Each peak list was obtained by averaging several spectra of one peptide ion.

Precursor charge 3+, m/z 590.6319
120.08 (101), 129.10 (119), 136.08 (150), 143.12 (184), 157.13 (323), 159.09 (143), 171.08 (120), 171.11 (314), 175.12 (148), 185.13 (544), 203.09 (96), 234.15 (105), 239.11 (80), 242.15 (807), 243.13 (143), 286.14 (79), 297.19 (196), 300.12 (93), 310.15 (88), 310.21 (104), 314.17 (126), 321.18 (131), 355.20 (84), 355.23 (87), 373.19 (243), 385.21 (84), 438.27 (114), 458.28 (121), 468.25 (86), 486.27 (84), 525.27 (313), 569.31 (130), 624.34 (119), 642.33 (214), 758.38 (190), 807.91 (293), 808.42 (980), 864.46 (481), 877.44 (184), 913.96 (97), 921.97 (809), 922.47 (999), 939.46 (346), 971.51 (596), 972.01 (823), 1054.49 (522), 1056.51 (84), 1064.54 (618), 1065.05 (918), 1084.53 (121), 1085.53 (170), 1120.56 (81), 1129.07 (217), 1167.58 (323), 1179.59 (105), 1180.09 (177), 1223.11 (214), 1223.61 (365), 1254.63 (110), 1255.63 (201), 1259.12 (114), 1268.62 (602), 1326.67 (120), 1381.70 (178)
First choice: GIAMLTIDM(ox)PSVGFSSK [0.80] / GIAM(ox)LTIDMPSVGFSSK [0.20]
These differ only in where the modification sits.
From protein: Esterase FrsA (frsA, P04335)
Peak assignments (top candidate): 234.15 y2; 321.18 y3; 468.25 y4; 525.27 y5; 624.34 y6; 808.42 y8; 171.11 b2; 242.15 b3; 373.19 b4; 486.27 b5; 129.10 y1-H2O; 569.31 b6-H2O; 143.12 a2; 458.28 a5; 120.08 imm F

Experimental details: Sample source (organism): Escherichia coli. Peptides were fragmented with HCD.